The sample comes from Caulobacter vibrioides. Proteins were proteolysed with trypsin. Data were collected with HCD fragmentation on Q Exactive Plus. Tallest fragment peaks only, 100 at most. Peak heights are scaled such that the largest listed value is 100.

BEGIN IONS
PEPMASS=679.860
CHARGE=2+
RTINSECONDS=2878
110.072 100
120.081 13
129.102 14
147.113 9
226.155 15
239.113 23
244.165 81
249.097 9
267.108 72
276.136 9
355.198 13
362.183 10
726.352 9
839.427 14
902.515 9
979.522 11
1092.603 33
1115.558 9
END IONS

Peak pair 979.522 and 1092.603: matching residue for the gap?
The spacing comes out at 113.081. That corresponds to leucine or isoleucine (L/I), residue mass 113.084.

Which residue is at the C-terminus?
Lysine, symbol K.

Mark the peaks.
147.113 y1 +K | 244.165 y2 +P | 979.522 y8 | 1092.603 y9 +I | 267.108 b2 +HE | 726.352 b6 | 839.427 b7 +L | 1115.558 b9 +FE | 129.102 y1-18 | 226.155 y2-18 | 355.198 y3-18 | 249.097 b2-18 | 362.183 b3-18 | 239.113 a2 | 276.136 int FQ | 110.072 H immonium | 120.081 F immonium

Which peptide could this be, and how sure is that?
1) HEIAFQLFEPK, very strong

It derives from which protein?
Electron transport complex I subunit, NADH-ubiquinone oxidoreductase (CCNA_01453, A0A0H3C847), residues 68 to 78.

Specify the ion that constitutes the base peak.
The identity of the m/z 110.072 peak is H immonium: the immonium ion of histidine.

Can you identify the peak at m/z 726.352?
At m/z 726.352 the ion is b6, which denotes the first 6 residues (HEIAFQ), charge 1+.